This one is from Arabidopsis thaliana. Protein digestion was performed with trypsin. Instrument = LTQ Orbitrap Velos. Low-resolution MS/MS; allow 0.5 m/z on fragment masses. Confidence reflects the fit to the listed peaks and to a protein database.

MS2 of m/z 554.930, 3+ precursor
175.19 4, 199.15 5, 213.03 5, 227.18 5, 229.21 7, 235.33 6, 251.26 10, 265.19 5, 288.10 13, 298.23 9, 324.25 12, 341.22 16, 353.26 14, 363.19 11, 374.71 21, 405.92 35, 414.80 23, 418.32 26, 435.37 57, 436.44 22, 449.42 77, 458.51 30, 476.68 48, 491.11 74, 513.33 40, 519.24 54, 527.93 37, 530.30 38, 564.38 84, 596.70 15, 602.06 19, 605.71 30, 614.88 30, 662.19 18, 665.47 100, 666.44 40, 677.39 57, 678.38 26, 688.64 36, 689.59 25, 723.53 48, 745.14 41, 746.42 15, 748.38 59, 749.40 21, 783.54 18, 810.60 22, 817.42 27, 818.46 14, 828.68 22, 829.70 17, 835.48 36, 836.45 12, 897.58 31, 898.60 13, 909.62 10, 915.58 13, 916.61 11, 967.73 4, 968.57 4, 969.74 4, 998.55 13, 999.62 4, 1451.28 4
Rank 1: REEDFASYTEFLR
Conf.: very high
Intensity explained: 60%
Bond coverage: 9 of 12
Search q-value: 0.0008
Neutral mass: 1661.768 Da
Residues the ladder does not order: R1-D4
Assigned peaks: {"y1": 175.19, "b3-18^2": 199.15, "b6^2": 374.71, "y6-18^2": 405.92, "y6^2": 414.80, "b7^2 or y3-17": 418.32, "y3": 435.37, "y3+i": 436.44, "y7-18^2": 449.42, "y7^2": 458.51, "b4-17": 513.33, "b4": 530.30, "y4": 564.38, "b10^2": 614.88, "y5": 665.47, "y5+i": 666.44, "b5": 677.39, "b5+i": 678.38, "b11^2": 688.64, "b12^2": 745.14, "b6": 748.38, "b6+i": 749.40, "b7-18": 817.42, "b7-18+i": 818.46, "b7": 835.48, "b7+i": 836.45, "y7": 915.58, "b8": 998.55, "b8+i": 999.62}